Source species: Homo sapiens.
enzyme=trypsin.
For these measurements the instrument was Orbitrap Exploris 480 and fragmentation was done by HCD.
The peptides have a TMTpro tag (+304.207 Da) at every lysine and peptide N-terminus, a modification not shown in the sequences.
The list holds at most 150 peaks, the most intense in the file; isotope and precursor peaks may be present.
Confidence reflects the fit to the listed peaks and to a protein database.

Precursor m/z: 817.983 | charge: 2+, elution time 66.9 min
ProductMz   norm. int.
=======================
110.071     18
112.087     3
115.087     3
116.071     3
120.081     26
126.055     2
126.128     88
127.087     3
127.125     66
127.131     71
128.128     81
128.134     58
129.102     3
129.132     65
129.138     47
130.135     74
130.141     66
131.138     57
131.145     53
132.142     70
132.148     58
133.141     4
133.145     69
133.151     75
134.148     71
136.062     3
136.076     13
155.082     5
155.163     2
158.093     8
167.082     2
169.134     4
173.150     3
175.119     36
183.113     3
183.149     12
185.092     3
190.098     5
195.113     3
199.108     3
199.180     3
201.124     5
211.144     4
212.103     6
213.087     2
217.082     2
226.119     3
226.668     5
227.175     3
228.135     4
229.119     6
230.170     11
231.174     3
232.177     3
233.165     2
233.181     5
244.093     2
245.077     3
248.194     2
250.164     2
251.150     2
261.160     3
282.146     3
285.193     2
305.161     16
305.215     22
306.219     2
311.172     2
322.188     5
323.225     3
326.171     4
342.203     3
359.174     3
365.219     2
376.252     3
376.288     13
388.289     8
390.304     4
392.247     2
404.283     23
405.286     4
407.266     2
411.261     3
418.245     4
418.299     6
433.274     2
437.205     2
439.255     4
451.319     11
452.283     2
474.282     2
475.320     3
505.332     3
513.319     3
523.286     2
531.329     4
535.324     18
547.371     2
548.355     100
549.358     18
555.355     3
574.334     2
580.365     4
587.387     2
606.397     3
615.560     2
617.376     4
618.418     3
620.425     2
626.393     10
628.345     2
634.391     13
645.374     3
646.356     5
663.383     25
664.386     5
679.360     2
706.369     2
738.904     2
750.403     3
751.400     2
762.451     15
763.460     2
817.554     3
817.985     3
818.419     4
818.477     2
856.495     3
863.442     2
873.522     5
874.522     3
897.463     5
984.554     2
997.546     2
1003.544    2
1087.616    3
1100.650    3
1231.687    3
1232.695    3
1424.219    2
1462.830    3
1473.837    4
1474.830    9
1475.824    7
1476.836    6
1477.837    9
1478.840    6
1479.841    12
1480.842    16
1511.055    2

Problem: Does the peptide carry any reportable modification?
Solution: Yes. The peptide carries the following: deamidation on N7.

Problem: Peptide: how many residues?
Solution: 11 residues.

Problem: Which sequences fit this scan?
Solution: VMVQPIN(+0.98)LIFR
Posterior probability: 0.99
Other possibilities: n/a

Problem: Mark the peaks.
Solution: 112.087 immonium R-NH3; 120.081 immonium F; 126.128 reporter ion; 127.125 reporter ion; 127.131 reporter ion; 128.128 reporter ion; 128.134 reporter ion; 129.132 reporter ion; 129.138 reporter ion; 130.135 reporter ion; 130.141 reporter ion; 131.138 reporter ion; 131.145 reporter ion; 132.142 reporter ion; 132.148 reporter ion; 133.141 reporter ion; 133.145 reporter ion; 133.151 reporter ion; 134.148 reporter ion; 158.093 y1-NH3; 175.119 y1; 183.149 internal PI-CO; 199.180 internal LI-CO; 201.124 internal IN(+0.98)-CO; 211.144 internal PI; 226.119 internal QP; 227.175 internal LI; 228.135 internal VQ; 229.119 internal IN(+0.98); 233.165 internal IF-CO; 261.160 internal IF; 305.161 y2-NH3; 305.215 whole tag; 306.219 whole tag isotope; 322.188 y2; 326.171 internal PIN(+0.98); 342.203 internal IN(+0.98)L; 359.174 internal MVQ; 376.288 a1; 404.283 b1; 405.286 b1 isotope; 418.245 y3-NH3; 439.255 internal PIN(+0.98)L; 531.329 y4-NH3; 535.324 b2; 548.355 y4; 549.358 y4 isotope; 606.397 a3; 634.391 b3; 646.356 y5-NH3; 663.383 y5; 664.386 y5 isotope; 762.451 b4; 763.460 b4 isotope; 817.985 prec^2+; 856.495 y7-NH3; 873.522 y7; 874.522 y7 isotope; 984.554 y8-NH3; 1087.616 b7; 1100.650 y9; 1231.687 y10; 1232.695 y10 isotope

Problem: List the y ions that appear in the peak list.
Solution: y1, y2, y4, y5, y7, y9 and y10.

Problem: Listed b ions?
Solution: b1, b2, b3, b4 and b7.